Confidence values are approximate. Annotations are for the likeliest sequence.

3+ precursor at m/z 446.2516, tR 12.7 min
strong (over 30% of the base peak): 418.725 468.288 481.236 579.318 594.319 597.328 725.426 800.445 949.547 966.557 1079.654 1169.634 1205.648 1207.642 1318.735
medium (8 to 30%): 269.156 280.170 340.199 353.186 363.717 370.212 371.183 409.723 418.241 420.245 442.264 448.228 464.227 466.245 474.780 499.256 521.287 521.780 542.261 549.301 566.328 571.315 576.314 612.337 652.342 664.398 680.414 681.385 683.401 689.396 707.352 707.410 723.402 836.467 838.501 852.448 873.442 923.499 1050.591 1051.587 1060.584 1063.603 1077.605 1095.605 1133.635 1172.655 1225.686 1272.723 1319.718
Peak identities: y2 at 269.156; y4 at 468.288; y5 at 597.328; y6 at 725.426; y7 at 838.501; y8 at 966.557; y9 at 1079.654; b3 at 371.183; b4 at 499.256; b5 at 612.337; b10 at 1205.648; y5-H2O at 579.318; y6-H2O at 707.410; y8-NH3 at 949.547; y8-H2O²⁺ at 474.780; b3-H2O at 353.186; b4-H2O at 481.236; b5-H2O at 594.319; b6-NH3 at 723.402; b7-NH3 at 852.448; b8-NH3 at 923.499; b9-H2O at 1050.591; b9-NH3 at 1051.587; int(LKEA) at 442.264
Candidate sequences:
- QEIQLKEAKHI: 99%
Modifications: none; Mass error: -13.5 ppm; Matched intensity: 51%; Backbone bonds with an ion: 8 of 10; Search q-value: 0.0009; Observed mass: 1335.733 Da

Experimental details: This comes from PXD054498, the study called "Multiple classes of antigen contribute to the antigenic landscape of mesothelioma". The sample material stems from Homo sapiens. Sample conditions: material: pleural effusion cells; clinical group: epithelioid malignant pleural mesothelioma; extract: HLA class I peptides (W6/32 immunoprecipitation). Protease digestion: not performed. MS instrument: Bruker Daltonics timsTOF series.